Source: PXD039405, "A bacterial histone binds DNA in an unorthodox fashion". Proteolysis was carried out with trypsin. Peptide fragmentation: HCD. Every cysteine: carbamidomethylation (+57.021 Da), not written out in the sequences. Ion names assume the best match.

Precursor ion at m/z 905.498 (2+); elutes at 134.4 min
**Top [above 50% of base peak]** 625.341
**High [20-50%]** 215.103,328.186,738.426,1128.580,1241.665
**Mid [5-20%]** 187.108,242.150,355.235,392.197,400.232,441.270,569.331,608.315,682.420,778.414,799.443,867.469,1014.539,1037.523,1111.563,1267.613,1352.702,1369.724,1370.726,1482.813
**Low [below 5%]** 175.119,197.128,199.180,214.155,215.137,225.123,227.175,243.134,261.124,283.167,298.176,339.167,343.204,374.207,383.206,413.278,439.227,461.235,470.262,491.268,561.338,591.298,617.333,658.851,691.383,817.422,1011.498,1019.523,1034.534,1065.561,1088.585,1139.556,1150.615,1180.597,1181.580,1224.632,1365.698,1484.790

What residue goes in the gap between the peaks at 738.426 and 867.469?
A gap of 129.043 fits glutamate (E), residue mass 129.043.

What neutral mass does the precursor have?
1808.981 Da, the result of (m/z minus 1.00728) times 2.

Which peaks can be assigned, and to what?
y1+ 175.119 | a2+ 187.108 | int(LL-CO) 199.180 | int(LQ-CO) 214.155 | b2+ 215.103 | int(EI-CO) 215.137 | int(EI-H2O) 225.123 | int(LL) 227.175 | int(LQ) 242.150 | int(EI) 243.134 | b3+ 328.186 | int(LLQ) 355.235 | y4-NH3+ 383.206 | y4+ 400.232 | a4+ 413.278 | b4+ 441.270 | b5+ 569.331 | y6-NH3+ 608.315 | y6+ 625.341 | b6+ 682.420 | y7+ 738.426 | y8+ 867.469 | y9+ 1014.539 | y10-NH3+ 1111.563 | y10+ 1128.580 | y11-NH3+ 1224.632 | y11+ 1241.665 | y12-NH3+ 1352.702 | y12+ 1369.724 | y12+ isotope 1370.726 | y13+ 1482.813

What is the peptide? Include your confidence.
DVLLQLNFEIPQGPAR
Probability correct: 0.99
Could also be: nothing close

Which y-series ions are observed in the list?
y1, y4, y6, y7, y8, y9, y10, y11, y12 and y13.

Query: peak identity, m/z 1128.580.
Ion: y10+. m/z: 1128.580. Corresponds to the last 10 residues (NFEIPQGPAR), charge 1+.